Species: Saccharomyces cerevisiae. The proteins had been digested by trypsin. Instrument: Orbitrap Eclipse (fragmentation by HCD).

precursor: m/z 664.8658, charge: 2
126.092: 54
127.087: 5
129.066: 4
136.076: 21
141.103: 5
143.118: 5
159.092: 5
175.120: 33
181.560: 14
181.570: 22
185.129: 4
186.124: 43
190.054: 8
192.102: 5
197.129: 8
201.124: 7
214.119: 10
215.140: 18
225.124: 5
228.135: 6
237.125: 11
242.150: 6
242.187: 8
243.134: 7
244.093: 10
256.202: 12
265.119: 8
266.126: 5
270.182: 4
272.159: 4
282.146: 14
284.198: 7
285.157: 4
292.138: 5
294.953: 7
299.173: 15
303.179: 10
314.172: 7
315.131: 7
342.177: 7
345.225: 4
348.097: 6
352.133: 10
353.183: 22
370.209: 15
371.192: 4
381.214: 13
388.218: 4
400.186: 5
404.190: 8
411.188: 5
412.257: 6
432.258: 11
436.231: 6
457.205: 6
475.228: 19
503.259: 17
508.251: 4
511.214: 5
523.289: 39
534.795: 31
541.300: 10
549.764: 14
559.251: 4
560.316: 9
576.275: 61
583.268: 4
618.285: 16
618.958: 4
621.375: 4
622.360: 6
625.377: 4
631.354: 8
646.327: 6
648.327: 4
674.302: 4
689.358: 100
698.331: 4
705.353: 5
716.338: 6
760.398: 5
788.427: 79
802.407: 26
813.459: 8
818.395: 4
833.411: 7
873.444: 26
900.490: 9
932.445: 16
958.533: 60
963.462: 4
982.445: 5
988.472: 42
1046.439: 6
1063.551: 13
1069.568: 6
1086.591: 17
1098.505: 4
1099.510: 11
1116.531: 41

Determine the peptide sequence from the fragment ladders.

The precursor sits at m/z 664.8658 with charge 2+, so the neutral mass is 1327.717 Da.

y series, C-terminal end first, starting from the mass of water plus a proton (19.018):
y1 175.120: +156.102 = R
y3 404.190: +229.070 = a gap, perhaps D + N
y4 475.228: +71.038 = A
y5 576.275: +101.047 = T
y6 689.358: +113.083 = L/I
y7 788.427: +99.069 = V
y 958.533: +170.106 = a gap, perhaps A + V, or G + L/I
y 1086.591: +128.058 = Q
MH+ - last y ion: 242.13 = a gap, perhaps E + L/I, or K + N

b series, read from the N-terminus, starting from a proton (1.007):
b2 243.134: +242.127 = a gap, perhaps E + L/I, or K + N
b3 371.192: +128.058 = Q
b 541.300: +170.108 = a gap, perhaps A + V, or G + L/I

So far the sequence reads <242.127>Q<170.108>VLTA<229.070>R, with masses in place of the unread parts. L stands for leucine or isoleucine, which have the same mass.

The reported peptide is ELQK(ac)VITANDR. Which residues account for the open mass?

242.127 = EL (calculated 242.127)
170.108 = K(ac) (calculated 170.106)
229.070 = ND (calculated 229.070)
Total: 1327.710 Da calculated, 1327.717 Da from the precursor.

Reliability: 99%
Matched peaks: y6 (689.358), y7 (788.427), y5 (576.275), y8 (958.533), immonium K(ac)-NH3 (126.092), b4-H2O (523.289), y1 (175.120), y9-H2O++ (534.795), b3-H2O (353.183), y4 (475.228), a2 (215.140), y9 (1086.591), b4 (541.300), y3 (404.190), b2 (243.134), y9-NH3 (1069.568), int. LQK(ac) (412.257), b5-H2O (622.360), b2-H2O (225.124), immonium K(ac) (143.118), b3 (371.192), y5-NH3 (559.251)
Another precursor seems to contribute: NVQDAIADAEQR, 2+, precursor 665.33. Ions: b2 (214.119), y2 (303.179), b3 (342.177), b4 (457.205), y4 (503.259), y5 (618.285), y7 (802.407), y8 (873.444), y9 (988.472), y10 (1116.531)